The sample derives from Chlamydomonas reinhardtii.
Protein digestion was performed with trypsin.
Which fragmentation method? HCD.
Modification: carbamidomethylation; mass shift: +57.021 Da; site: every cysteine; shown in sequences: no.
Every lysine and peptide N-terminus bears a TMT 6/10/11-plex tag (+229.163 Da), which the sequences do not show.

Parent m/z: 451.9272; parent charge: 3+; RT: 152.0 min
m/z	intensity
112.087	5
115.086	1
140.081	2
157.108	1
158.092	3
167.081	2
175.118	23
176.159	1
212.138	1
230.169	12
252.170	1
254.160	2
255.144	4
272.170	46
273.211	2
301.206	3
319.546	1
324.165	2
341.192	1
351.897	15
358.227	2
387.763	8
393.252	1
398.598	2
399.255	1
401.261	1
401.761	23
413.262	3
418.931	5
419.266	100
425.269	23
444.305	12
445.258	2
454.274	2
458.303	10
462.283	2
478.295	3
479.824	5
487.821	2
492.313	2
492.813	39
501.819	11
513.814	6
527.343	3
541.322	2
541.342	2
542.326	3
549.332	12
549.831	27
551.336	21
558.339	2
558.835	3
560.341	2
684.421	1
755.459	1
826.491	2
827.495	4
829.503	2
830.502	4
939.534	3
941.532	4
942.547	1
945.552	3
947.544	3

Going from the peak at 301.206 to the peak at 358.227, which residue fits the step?
The spacing comes out at 57.021. That corresponds to glycine (G), residue mass 57.021.

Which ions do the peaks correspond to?
y(1) +R: 175.118
y(2) +P: 272.170
b(1) +A: 301.206
b(2) +G: 358.227
b(3) +S: 445.258
b(4)^2 +K: 401.761
b(5)^2 +L: 458.303
y(1)-H2O: 157.108
y(1)-NH3: 158.092
y(2)-H2O: 254.160
y(2)-NH3: 255.144
y(3)-H3PO4: 341.192
y(4)-H3PO4: 454.274
y(7)-H3PO4^2: 478.295
b(4)-NH3^2: 393.252
b(6)-H3PO4^2: 492.813
b(7)-H3PO4^2: 541.342
a(1): 273.211
p-H3PO4^3: 419.266
Imm-R-NH3: 112.087
intact tag: 230.169

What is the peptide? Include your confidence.
1. AGSKLS(+79.97)PR, probability 99%

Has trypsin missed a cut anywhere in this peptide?
The number of missed sites is 1: after K4.

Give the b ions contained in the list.
b1, b2, b3, b4 and b5.

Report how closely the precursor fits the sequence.
Theoretical m/z = 451.9267, thus error = +1.1 ppm.

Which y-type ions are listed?
y1 and y2.